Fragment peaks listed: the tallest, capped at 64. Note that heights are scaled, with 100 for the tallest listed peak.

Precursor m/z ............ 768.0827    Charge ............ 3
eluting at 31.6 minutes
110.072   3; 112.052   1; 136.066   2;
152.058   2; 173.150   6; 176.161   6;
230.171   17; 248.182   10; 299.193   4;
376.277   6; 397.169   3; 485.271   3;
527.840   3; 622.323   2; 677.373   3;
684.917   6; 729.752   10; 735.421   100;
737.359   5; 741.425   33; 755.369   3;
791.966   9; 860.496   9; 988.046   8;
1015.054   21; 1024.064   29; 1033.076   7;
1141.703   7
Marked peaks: 110.072 imm. H, 230.171 tag ion, 376.277 y1, 397.169 b1, 485.271 b2-H3PO4, 527.840 y5++, 684.917 y8++, 735.421 p-H3PO4+++, 737.359 b4-H3PO4, 791.966 y10++, 860.496 y11++, 1141.703 y6
Top hit: (tmt)-S(ph)WHDVQVSSAYK(tmt)K(tmt)
Posterior probability: 0.99
Mods: a TMT 6/10/11-plex tag on the N-terminus, phosphorylation on S1, a TMT 6/10/11-plex tag on K12 and a TMT 6/10/11-plex tag on K13 | Monoisotopic mass: 2301.2127 Da | Matched intensity: 54% | Cleavages seen: 7 of 12 | Precursor neutral mass: 2301.226 Da

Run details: The analysed material came from Homo sapiens. Sample details: strain: NCI-H1155; material: cells; health: lung cancer cell line; dose: 1 µM; time: 3 h; extract: IMAC phosphopeptide enrichment; tmt channels: DMSO vehicle, foretinib, cabozantinib (duplicates each). The peptides come from proteins digested with trypsin. Acquired on Q Exactive.